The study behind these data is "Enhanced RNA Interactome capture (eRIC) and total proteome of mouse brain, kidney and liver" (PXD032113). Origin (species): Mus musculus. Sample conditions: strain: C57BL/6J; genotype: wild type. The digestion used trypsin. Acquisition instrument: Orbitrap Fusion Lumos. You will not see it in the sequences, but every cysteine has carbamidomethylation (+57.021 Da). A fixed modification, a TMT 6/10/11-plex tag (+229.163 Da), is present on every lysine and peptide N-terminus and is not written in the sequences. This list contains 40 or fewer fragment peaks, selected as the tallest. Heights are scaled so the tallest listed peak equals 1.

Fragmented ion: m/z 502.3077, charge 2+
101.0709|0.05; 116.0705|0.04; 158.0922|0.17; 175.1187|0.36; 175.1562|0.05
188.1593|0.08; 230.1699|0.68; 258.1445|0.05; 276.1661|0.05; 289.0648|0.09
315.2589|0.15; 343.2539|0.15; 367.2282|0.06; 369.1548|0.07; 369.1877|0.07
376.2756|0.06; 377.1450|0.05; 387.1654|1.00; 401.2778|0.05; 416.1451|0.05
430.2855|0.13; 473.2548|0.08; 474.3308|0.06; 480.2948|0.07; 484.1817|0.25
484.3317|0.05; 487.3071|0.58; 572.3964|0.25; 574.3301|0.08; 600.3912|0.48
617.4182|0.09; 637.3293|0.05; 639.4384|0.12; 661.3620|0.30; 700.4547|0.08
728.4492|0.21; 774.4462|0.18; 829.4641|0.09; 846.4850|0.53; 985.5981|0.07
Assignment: LSGLQTR, 98%
Mods: only the fixed ones
Elemental formula: C40[13C]4H79N12[15N]O13
Theoretical neutral mass: 1002.6025 Da
Precursor error: -1.6 ppm
Explained intensity: 53%
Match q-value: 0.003
Taxon: Mus musculus
Residues the ladder does not order: none
Annotation:
175.1187 → y1
276.1661 → y2
574.3301 → y5
661.3620 → y6
343.2539 → b1
430.2855 → b2
487.3071 → b3
600.3912 → b4
728.4492 → b5
158.0922 → y1-17
315.2589 → a1
572.3964 → a4
700.4547 → a5
258.1445 → internal SGL
101.0709 → imm Q
230.1699 → whole tag